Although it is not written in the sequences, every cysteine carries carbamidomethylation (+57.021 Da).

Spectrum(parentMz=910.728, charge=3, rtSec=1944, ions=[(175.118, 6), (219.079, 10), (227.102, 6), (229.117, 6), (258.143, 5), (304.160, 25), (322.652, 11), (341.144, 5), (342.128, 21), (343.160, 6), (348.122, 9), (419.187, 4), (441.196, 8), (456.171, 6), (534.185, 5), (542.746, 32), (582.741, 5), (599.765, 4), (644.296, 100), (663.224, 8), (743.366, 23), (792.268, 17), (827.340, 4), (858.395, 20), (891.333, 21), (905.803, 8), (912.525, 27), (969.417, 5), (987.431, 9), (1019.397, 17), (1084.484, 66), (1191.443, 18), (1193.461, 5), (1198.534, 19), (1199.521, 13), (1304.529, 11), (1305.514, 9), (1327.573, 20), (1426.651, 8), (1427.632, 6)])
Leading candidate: M[+15.9949]AEGEEEVQDGIVENPEDVPQDER, firm, 99%
PTMs: oxidation on M1
Monoisotopic mass: 2729.1610 Da
Explained intensity: 87%
Backbone bonds with an ion: 19 of 23
Protein match: Tetratricopeptide SHNi-TPR domain-containing protein (nasp-2, O17687)
Location: 210-233
Organism: Caenorhabditis elegans
Observed mass: 2729.162 Da
Order not fixed by the main ion series: M1-A2, G4-E5, D10-G11, P20-Q21
Fragment ions:
175.118  y1
219.079  b2
227.102  internal-PE
229.117  internal-EV
304.160  y2
322.652  y5++
341.144  b4-CH4SO
342.128  internal-PED
343.160  internal-VQD
348.122  b3
419.187  y3
441.196  internal-PEDV
456.171  internal-NPED
534.185  b5
542.746  y9++
599.765  y10++
644.296  y5
663.224  b6
743.366  y6
792.268  b7
827.340  b8-CH4SO
858.395  y7
891.333  b8
969.417  y8-H2O
987.431  y8
1019.397  b9
1084.484  y9
1191.443  b11
1198.534  y10
1304.529  b12
1327.573  y11
1426.651  y12

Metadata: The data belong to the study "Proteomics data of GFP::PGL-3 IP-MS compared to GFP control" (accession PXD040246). This sample is of Caenorhabditis elegans origin. Sample conditions: material: embryos; treatment: heat stress (26 °C); extract: GFP-Trap immunoprecipitation. The sample was digested using trypsin. The mass spectrometer used was Orbitrap Exploris 480, with HCD as the fragmentation method.